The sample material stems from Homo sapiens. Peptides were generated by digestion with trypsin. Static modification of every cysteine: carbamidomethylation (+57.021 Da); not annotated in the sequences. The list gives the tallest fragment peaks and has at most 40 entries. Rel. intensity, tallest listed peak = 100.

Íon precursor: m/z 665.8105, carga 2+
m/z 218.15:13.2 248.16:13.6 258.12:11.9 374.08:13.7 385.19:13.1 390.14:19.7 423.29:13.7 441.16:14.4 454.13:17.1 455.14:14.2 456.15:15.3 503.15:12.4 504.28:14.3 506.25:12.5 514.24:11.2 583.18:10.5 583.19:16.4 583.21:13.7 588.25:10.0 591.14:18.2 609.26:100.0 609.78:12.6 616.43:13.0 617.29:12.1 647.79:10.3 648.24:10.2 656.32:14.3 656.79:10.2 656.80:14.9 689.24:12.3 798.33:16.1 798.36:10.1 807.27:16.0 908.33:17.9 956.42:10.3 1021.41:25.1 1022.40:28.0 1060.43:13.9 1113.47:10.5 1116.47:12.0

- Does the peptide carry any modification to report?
  Yes, as follows: phosphorylation on Y7.

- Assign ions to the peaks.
  y2 = 218.15 | b4 = 423.29 | y10²⁺ = 609.26 | parent-H2O²⁺ = 656.80 | y6 = 807.27 | y7 = 908.33 | y8 = 1021.41 | y8 M+1 = 1022.40 | b9 = 1113.47

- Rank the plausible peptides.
  1. LPVITCY[Phospho]ADAK (prob. 0.99)

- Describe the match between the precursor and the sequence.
  Since the calculated m/z is 665.8093, the error works out to +1.8 ppm.

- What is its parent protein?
  Protein RRP5 homolog (PDCD11, Q14690), residues 530 to 540.